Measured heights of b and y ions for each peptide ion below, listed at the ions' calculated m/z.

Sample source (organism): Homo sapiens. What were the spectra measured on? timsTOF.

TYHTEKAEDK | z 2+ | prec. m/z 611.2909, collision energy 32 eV
402.18/100 b3
462.22/43 y4
503.22/51 b4
590.31/70 y5
632.27/64 b5
719.36/77 y6
760.36/77 b6
820.40/76 y7
957.46/77 y8
960.44/46 b8
1075.47/46 b9

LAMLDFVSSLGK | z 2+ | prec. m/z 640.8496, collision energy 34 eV
316.17/79 b3
317.22/56 y3
404.25/100 y4
491.28/76 y5
590.35/57 y6
691.35/56 b6
737.42/34 y7
852.45/84 y8
965.53/19 y9
1096.57/28 y10
1167.61/51 y11

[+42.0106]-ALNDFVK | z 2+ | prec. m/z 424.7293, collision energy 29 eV
246.18/27 y2
341.18/39 b3
393.25/48 y3
456.21/74 b4
508.28/22 y4
603.28/100 b5
622.32/42 y5
702.35/34 b6

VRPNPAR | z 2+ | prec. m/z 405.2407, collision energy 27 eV
256.18/53 b2
343.21/47 y3
353.23/40 b3
457.25/34 y4
467.27/100 b4
554.30/60 y5
635.36/8 b6

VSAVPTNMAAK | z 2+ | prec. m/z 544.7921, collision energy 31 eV
289.19/64 y3
357.21/30 b4
420.23/25 y4
534.27/38 y5
635.32/34 y6
732.37/100 y7
831.44/20 y8
902.48/12 y9
989.51/23 y10

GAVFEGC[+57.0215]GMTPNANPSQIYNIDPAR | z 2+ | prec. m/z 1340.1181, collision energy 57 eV
343.21/46 y3
458.24/60 y4
504.25/66 b5
685.36/88 y6
721.30/100 b7
778.32/94 b8
848.43/60 y7
909.36/60 b9
1010.41/76 b10
1273.65/24 y11
1406.58/61 b14
1669.83/51 y15

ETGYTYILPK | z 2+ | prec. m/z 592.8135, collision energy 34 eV
231.10/29 b2
244.17/30 y2
288.12/45 b3
357.25/21 y3
470.33/57 y4
552.23/4 b5
633.40/55 y5
715.29/25 b6
734.44/100 y6
828.38/11 b7
897.51/31 y7
954.53/53 y8
1055.58/20 y9

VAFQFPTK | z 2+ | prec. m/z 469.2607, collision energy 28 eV
318.18/100 b3
345.21/82 y3
492.28/31 y4
620.34/57 y5
767.41/65 y6
838.45/99 y7

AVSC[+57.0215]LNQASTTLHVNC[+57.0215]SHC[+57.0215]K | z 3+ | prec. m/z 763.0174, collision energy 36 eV
531.23/48 y4
628.29/77 y10²⁺
645.30/69 b6
722.33/65 y12²⁺
805.31/41 y6
821.87/73 y14²⁺
878.90/100 y15²⁺
1041.44/60 y8
1058.97/80 y18²⁺

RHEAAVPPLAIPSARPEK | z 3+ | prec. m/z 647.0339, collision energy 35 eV
276.16/56 y2
283.15/25 b5²⁺
332.68/48 b6²⁺
381.21/42 b7²⁺
392.72/80 y7²⁺
423.21/38 b3
486.27/42 b9²⁺
521.79/30 b10²⁺
529.31/33 y4
565.28/54 b5
600.35/14 y5
638.37/27 y12²⁺
664.35/100 b6
687.38/21 y6
784.43/49 y7
832.47/26 b16²⁺
896.99/42 b17²⁺
897.52/14 y8
968.55/29 y9
971.54/15 b9
1042.58/9 b10
1081.64/30 y10
1155.66/36 b11
1178.69/10 y11
1275.74/10 y12

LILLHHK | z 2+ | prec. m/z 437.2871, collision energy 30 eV
284.17/76 y2
421.23/39 y3
534.31/62 y4
590.40/13 b5
647.40/100 y5
760.48/44 y6

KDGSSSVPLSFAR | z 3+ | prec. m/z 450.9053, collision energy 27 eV
345.70/100 y6²⁺
480.26/65 y4
525.78/78 y10²⁺
562.25/71 b6
593.34/86 y5
661.32/55 b7
690.39/85 y6

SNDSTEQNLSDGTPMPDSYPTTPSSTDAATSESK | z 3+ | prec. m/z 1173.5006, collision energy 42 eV
622.30/46 y6
740.34/100 y15²⁺
971.43/75 y19²⁺
989.42/76 b9
1085.48/41 y21²⁺
1180.53/48 y12
1379.11/74 y27²⁺